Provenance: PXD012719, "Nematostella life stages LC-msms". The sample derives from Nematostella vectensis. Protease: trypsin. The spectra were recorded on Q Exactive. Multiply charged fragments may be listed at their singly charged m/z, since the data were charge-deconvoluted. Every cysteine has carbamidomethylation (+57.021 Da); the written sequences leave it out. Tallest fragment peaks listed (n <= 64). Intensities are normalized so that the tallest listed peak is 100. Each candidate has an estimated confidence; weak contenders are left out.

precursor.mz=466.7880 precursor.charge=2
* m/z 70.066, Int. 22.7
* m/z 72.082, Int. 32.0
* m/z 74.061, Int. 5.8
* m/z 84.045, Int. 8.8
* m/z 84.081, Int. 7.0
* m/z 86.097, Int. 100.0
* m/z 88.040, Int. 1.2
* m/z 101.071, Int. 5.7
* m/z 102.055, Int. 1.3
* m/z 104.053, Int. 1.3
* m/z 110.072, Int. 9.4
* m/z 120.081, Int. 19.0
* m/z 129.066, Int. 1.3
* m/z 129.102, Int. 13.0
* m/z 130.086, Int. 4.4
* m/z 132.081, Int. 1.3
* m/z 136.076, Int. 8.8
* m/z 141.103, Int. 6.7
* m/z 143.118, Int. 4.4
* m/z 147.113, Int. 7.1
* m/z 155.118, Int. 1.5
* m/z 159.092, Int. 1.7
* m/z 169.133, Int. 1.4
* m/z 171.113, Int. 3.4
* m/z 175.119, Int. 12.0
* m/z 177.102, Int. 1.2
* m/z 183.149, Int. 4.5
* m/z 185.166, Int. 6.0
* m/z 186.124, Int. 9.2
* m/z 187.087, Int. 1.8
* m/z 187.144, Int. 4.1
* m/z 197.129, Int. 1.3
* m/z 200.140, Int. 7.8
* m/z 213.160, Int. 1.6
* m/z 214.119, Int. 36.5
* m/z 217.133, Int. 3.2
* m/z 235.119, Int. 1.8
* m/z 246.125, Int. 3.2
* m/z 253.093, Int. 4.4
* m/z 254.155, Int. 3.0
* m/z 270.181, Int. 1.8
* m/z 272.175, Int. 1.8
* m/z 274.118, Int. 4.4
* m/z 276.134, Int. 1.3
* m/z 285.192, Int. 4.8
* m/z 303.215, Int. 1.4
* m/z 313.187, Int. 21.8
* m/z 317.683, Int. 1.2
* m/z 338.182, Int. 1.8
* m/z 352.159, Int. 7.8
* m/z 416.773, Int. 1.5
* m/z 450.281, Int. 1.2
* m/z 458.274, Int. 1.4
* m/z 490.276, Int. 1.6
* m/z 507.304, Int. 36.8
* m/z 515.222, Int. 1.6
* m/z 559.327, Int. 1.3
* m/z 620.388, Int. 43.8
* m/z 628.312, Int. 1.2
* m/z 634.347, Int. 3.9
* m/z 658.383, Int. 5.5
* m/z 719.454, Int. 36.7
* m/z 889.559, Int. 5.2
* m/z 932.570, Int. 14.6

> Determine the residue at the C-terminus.
That is arginine (R).

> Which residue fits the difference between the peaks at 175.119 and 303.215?
Delta = 128.096; match: lysine (K) (residue mass 128.095).

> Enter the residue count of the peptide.
Number of residues: 8.

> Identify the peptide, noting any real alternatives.
[Carbamyl]-GIVLGFKR [high, 85%]

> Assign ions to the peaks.
V immonium at 72.082, K-NH3 immonium at 84.081, L/I immonium at 86.097, F immonium at 120.081, int LG-CO at 143.118, int LG at 171.113, y1 at 175.119, int IV-CO at 185.166, a2 at 186.124, int IV at 213.160, b2 at 214.119, y4^2 at 254.155, int VLG at 270.181, a3 at 285.192, y2 at 303.215, b3 at 313.187, y7^2 at 416.773, y3 at 450.281, p-NH3^2 at 458.274, y4-NH3 at 490.276, y4 at 507.304, y5 at 620.388, y6 at 719.454, p at 932.570

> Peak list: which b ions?
b2 and b3.

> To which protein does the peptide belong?
Large ribosomal subunit protein eL33 (NEMVEDRAFT_v1g240098, A7RR70), residues 11 to 18.

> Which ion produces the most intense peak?
What appears at m/z 86.097 is L/I immonium, namely the immonium ion of leucine or isoleucine.